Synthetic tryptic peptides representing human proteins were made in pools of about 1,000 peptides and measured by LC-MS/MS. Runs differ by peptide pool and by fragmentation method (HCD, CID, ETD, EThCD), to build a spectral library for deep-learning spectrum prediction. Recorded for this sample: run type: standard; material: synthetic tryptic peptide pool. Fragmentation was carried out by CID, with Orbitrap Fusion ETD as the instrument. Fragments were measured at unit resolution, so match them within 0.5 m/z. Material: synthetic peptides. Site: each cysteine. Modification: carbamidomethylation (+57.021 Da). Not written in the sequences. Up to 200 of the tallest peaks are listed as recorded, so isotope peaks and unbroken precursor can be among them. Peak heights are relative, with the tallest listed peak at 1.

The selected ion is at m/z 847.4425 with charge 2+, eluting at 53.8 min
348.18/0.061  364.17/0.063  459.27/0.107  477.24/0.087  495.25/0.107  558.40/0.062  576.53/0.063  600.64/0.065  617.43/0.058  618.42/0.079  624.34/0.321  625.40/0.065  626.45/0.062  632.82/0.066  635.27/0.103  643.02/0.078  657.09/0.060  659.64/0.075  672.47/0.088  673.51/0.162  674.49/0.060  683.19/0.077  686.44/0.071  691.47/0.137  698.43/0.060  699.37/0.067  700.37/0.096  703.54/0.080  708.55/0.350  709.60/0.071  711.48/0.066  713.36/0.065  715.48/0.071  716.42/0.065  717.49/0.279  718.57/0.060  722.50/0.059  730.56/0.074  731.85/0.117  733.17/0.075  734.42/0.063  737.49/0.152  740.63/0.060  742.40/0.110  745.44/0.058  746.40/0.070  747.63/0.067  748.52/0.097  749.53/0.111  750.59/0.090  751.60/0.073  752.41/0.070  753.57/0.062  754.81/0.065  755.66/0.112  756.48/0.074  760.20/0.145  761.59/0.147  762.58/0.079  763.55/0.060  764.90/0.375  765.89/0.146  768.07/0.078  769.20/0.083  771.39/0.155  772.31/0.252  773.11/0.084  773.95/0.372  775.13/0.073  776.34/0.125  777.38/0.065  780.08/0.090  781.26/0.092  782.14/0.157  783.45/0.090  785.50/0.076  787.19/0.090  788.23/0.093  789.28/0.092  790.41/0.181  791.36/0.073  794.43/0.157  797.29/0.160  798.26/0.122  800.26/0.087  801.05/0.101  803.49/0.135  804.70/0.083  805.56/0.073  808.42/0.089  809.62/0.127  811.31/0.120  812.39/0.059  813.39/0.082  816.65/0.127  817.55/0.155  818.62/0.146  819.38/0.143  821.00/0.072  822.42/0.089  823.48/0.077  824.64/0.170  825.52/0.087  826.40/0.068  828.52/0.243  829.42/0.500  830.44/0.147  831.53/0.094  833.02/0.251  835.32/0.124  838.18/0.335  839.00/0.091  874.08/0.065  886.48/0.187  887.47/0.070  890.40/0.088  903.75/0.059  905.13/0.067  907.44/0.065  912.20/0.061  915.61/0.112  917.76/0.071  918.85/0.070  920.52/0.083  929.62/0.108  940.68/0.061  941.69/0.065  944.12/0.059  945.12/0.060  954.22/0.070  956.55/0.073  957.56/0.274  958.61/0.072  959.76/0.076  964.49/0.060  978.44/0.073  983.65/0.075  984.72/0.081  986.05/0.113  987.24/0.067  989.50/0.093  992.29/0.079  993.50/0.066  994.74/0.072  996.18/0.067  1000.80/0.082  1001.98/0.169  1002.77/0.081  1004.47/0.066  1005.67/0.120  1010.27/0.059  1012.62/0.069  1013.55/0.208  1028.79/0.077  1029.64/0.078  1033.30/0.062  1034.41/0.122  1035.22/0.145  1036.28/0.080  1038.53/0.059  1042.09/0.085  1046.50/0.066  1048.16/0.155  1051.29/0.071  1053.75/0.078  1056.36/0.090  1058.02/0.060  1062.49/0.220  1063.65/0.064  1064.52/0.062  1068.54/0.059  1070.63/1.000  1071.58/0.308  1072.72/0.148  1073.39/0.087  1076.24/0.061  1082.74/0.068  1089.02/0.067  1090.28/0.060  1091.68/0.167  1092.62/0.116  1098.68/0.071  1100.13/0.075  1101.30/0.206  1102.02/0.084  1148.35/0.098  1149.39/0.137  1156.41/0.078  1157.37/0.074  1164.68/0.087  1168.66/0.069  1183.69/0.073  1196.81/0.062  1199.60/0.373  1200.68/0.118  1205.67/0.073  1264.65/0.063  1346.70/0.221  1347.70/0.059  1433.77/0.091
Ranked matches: {"GPLTFRDVAIEFSLE": "confident, 99%"}
Modified residues: none; Chemical formula: C78H120N18O24; Calculated mass: 1692.8723 Da; Intensity explained: 22%; Precursor neutral mass: 1692.870 Da; Order not shown by the fragments: G1-R6
Explained peaks: y3 348.18 | y4-H2O 477.24 | y4 495.25 | y5 624.34 | y5+i 625.40 | b6 672.47 | y6 737.49 | b14(2+) 773.95 | y7-H2O 790.41 | y7-H2O+i 791.36 | y7 808.42 | parent-H2O(2+) 838.18 | b8 886.48 | b8+i 887.47 | y8 907.44 | b9 957.56 | b9+i 958.61 | y9-H2O 1004.47 | b10 1070.63 | b10+i 1071.58 | b11 1199.60 | b11+i 1200.68 | b12 1346.70 | b12+i 1347.70 | b13 1433.77